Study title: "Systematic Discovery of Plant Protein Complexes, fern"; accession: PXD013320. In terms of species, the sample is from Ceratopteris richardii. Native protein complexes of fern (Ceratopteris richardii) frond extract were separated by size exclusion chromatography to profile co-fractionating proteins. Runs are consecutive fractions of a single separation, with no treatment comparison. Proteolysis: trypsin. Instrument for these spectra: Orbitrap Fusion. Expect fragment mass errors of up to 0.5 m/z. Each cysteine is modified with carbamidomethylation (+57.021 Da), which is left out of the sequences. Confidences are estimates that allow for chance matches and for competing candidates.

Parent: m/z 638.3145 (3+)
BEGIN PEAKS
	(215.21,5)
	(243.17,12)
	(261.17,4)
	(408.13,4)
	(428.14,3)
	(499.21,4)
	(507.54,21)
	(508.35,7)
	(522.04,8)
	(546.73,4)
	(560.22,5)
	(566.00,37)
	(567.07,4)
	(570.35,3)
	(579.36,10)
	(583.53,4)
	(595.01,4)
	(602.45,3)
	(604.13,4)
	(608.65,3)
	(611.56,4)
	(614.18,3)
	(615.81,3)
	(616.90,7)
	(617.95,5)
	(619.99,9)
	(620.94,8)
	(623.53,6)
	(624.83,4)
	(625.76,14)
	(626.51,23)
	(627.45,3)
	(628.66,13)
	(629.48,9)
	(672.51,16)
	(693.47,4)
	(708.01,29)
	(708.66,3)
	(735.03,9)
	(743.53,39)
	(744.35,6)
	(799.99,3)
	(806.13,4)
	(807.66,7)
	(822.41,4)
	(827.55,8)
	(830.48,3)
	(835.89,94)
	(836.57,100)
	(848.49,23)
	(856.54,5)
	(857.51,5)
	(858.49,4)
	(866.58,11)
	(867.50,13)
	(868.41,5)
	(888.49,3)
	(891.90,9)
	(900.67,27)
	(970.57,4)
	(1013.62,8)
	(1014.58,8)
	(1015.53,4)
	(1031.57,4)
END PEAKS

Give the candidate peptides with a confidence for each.
LEGQAAWDVLHNFEQR
Certainty: 0.99

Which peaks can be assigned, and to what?
y5 (693.47), y6 (830.48), y10^2 (672.51), y11^2 (708.01), y12^2 (743.53), y14^2 (835.89), y15^2 (900.67), b2 (243.17), b4 (428.14), b5 (499.21), b9 (970.57), b14^2 (806.13), a2 (215.21), y4 or y9^2 (579.36), y15-17^2 or y15-18^2 (891.90)

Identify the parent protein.
Phospholipase D (KP509_08G072300, A0A8T2UDP2), residues 415 to 430 (shared; other genes: 1).

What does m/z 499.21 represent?
For m/z 499.21, the assignment is b5: the first 5 residues (LEGQA), charge 1+.

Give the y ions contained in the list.
y5, y6, y10, y11, y12, y14 and y15.

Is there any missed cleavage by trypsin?
The peptide contains none.